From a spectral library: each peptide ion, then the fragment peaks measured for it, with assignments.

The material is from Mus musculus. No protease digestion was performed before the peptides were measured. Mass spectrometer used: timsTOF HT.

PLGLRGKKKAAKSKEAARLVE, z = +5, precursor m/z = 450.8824
329.679 239
365.181 126
384.767 130
386.215 241
396.461 107
410.208 134
436.906 123
441.305 236
455.618 135
456.305 160
467.820 125
469.257 237
471.759 340
473.552 163
474.047 153
476.822 145
488.656 221 b14^3+
493.647 126
495.324 185
495.575 110
499.650 157
511.064 255
511.340 169
512.336 431
514.347 141
516.311 225 y4
519.845 418
521.295 126
521.795 141
535.252 369
539.082 164
539.336 126
555.341 157
561.018 142
561.302 421
565.830 131 y10^2+
569.823 166
576.392 228
587.353 491 y5
598.330 143
598.709 169
612.383 117
623.400 133
625.422 325
627.413 132
628.356 365 y12-NH3^2+
628.866 109
636.865 153 y12^2+
640.369 108
640.427 337
642.443 159
654.855 464
658.352 531
658.388 999 y6
660.433 123
680.752 109 y19^3+
700.915 114 y13^2+
753.511 249
757.396 347
769.425 165 y7-H2O
787.431 565 y7
827.506 109
915.525 180 y8
1002.557 198 y9
ID confidence: near certain

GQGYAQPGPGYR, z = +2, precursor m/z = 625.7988
221.091 40 int. GY
243.110 30 b3
245.120 24
292.126 17
332.131 18
337.116 23
354.142 44
361.152 66
366.172 19
378.175 148 y3-NH3
378.189 20
379.030 24
389.164 23
392.196 34
406.171 32 b4
420.189 41 int. QGYA
432.186 47
442.171 21
453.742 26
459.197 25 b5-H2O
460.184 44 b5-NH3
472.180 54
477.214 47 b5
489.208 38
492.249 37 y4
493.260 30
494.241 21
496.688 22
505.258 18
516.264 24
517.202 19
534.230 21
549.278 37 y5
570.230 53
570.249 18
577.275 53 a6
586.227 18
587.260 53 b6-H2O
588.247 50 b6-NH3
597.278 32 y11^2+
605.265 89 b6
607.790 19
608.277 42
608.764 18
617.287 50 prec-NH3^2+
621.738 26
629.306 31 y6-NH3
646.333 999 y6
649.054 25
681.812 24
684.735 22
690.604 19
705.642 21
710.398 21
757.367 48 y7-NH3
774.390 205 y7
783.468 34
800.056 17
806.057 20
813.374 17
843.231 19
845.425 223 y8
1065.510 85 y10
1067.504 30
ID confidence: near certain

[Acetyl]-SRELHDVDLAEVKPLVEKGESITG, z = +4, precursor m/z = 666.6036
319.172 133
330.126 87
333.170 128 b5^2+
333.187 74
390.685 609 b6^2+
415.193 142 b3
426.223 133
429.195 161 int. DLAE
440.216 91 b7^2+
440.719 111
463.268 133
497.733 999 b8^2+
497.744 91
518.799 70
527.792 84
528.280 409 b4
540.278 121
544.951 76
554.275 615 b9^2+
565.308 128 y11^2+
565.448 60
567.346 67 int. PLVEK
589.794 277 b10^2+
590.065 81
590.297 508
598.587 81
610.816 63
612.573 66
615.835 233
616.084 88
616.095 107
622.834 108
640.817 87
641.097 95
643.339 82
643.591 70
648.597 118
654.315 813 b11^2+
655.330 84
655.339 82
691.364 132 y7
699.613 75
703.849 164 b12^2+
715.056 72
720.073 101
763.067 86 b20^3+
763.424 71
779.429 102
780.368 171 b6
783.752 92
786.418 65
793.079 80
814.775 62
820.402 79 y8
822.427 73
840.447 95
844.443 73
857.452 65
892.989 60 y17^2+
919.478 65 y9
953.528 88
987.023 96 b17^2+
987.513 77
1129.606 68 y11
ID confidence: near certain